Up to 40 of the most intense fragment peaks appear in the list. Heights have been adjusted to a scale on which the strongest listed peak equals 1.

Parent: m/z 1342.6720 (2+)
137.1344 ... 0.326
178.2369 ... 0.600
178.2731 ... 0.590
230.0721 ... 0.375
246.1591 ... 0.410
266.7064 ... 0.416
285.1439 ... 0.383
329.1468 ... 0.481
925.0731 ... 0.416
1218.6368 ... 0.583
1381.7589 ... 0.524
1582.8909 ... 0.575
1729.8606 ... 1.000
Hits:
1) NDVAQGQEIFNSYGELSNVFLLAR 0.60
Neutral mass: 2683.329 Da
Ions assigned:
137.1344 ... 0.326 [n/a]
178.2369 ... 0.600 [n/a]
178.2731 ... 0.590 [n/a]
230.0721 ... 0.375 [n/a]
246.1591 ... 0.410 [y2]
266.7064 ... 0.416 [n/a]
285.1439 ... 0.383 [n/a]
329.1468 ... 0.481 [b3]
925.0731 ... 0.416 [n/a]
1218.6368 ... 0.583 [n/a]
1381.7589 ... 0.524 [y12]
1582.8909 ... 0.575 [n/a]
1729.8606 ... 1.000 [y15]

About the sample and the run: Experimental condition: organism: Saccharomyces cerevisiae. The peptides result from digestion with trypsin. The fragmentation method was HCD.